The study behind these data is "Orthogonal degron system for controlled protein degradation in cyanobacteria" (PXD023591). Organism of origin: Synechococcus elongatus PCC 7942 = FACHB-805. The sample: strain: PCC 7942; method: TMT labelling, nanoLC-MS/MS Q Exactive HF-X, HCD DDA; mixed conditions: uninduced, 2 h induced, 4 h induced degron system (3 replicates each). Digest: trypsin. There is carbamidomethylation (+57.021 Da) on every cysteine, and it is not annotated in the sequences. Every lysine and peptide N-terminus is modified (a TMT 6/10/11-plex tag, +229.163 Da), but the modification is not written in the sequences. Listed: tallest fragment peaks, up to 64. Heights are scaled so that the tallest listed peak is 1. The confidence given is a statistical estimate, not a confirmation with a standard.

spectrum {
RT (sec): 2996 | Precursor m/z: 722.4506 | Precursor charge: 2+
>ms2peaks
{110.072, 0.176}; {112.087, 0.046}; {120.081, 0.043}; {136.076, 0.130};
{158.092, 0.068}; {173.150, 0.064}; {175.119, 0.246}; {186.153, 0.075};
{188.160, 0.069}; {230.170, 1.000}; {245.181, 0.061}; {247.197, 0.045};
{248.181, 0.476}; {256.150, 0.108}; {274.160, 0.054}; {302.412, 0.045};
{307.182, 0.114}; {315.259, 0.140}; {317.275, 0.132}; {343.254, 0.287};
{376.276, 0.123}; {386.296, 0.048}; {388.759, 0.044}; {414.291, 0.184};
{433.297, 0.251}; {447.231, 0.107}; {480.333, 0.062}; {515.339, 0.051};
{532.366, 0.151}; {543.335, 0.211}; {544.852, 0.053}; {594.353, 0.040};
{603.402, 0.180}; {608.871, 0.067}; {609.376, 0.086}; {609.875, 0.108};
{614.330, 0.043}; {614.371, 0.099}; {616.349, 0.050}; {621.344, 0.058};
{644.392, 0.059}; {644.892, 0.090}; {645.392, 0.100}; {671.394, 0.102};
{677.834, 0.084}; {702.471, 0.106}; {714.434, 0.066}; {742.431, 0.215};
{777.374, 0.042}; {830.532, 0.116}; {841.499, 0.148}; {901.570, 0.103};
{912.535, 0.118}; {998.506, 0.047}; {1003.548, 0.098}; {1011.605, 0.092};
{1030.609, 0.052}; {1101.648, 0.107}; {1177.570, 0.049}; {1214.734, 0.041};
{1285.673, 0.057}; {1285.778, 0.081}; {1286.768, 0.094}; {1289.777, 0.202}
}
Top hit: LAEAGAVAVGK - 0.99
Monoisotopic mass: 1442.8863 Da
Precursor neutral mass: 1442.887 Da
Order not fixed by the main ion series: none
Peaks accounted for:
y1	376.28
y2	433.30
y3	532.37
y4	603.40
y5	702.47
y7	830.53
y8	901.57
y9	1030.61
y10	1101.65
b1	343.25
b2	414.29
b3	543.34
b4	614.37
b5	671.39
b6	742.43
b7	841.50
b8	912.54
b9	1011.61
a1	315.26
a2	386.30
a3	515.34
a6	714.43
whole tag	230.17